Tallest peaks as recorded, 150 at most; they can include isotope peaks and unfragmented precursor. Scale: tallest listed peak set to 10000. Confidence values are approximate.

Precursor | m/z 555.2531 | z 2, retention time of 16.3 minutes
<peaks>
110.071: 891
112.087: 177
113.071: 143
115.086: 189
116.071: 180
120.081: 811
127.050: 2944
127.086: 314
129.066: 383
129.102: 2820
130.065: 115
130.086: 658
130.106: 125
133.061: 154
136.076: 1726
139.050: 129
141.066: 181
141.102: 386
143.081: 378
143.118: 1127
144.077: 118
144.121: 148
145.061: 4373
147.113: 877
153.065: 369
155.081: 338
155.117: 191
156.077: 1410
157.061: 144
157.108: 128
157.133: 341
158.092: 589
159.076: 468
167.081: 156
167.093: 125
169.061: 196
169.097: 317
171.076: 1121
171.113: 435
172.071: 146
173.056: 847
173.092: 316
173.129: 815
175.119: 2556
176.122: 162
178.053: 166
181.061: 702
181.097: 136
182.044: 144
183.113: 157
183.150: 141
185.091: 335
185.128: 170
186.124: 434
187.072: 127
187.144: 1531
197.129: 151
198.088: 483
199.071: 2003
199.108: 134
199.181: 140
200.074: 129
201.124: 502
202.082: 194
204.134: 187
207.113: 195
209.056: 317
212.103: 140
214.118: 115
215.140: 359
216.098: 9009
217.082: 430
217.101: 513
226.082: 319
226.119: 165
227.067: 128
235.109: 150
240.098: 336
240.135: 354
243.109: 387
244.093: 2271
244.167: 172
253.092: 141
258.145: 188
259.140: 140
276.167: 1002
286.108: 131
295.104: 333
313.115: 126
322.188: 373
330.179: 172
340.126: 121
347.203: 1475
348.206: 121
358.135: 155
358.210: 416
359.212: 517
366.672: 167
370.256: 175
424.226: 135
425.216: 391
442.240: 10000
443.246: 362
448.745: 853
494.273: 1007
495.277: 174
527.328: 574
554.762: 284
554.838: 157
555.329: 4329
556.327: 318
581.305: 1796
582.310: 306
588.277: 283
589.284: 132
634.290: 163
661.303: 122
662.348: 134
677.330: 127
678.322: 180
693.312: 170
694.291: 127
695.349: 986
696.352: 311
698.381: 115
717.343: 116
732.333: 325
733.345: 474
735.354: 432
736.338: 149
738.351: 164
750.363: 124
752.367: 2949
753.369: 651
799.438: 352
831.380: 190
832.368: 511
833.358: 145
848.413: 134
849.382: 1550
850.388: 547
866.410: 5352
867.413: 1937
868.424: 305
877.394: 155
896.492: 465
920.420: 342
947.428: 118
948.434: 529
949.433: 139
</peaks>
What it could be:
1. (+57.02)-DANGNSFATR, medium
2. D(+57.02)ANGNSFATR, very low
Positional isomers that this scan does not fully resolve.
Precursor neutral mass: 1108.492 Da
Identified fragments for the leading candidate: 175.119 y1, 276.167 y2, 347.203 y3, 494.273 y4, 581.305 y5, 695.349 y6, 752.367 y7, 866.410 y8, 173.056 b1, 244.093 b2, 358.135 b3, 157.108 y1-H2O, 158.092 y1-NH3, 259.140 y2-NH3, 330.179 y3-NH3, 677.330 y6-H2O, 678.322 y6-NH3, 849.382 y8-NH3, 920.420 y9-NH3, 226.082 b2-H2O, 340.126 b3-H2O, 145.061 a1, 216.098 a2, 144.077 internal-NG-CO, 155.081 internal-AT-H2O, 172.071 internal-NG, 173.092 internal-AT, 202.082 internal-NS, 207.113 internal-SF-CO, 235.109 internal-SF, 243.109 internal-ANG, 112.087 immonium R-NH3, 120.081 immonium F, 176.122 y1 isotope, 217.101 a2 isotope, 348.206 y3 isotope, 495.277 y4 isotope, 582.310 y5 isotope, 696.352 y6 isotope, 753.369 y7 isotope, 850.388 y8-NH3 isotope, 867.413 y8 isotope, 868.424 y8 2nd isotope

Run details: The sample derives from Homo sapiens. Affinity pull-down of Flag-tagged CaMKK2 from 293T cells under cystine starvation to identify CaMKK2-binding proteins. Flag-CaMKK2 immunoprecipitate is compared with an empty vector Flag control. Recorded for this sample: strain: HEK293T; material: cells; genotype: Flag empty vector; treatment: pull-down control (Flag empty vector); extract: anti-Flag immunoprecipitate. Proteolysis was carried out with trypsin. Spectra were recorded on Q Exactive using HCD fragmentation.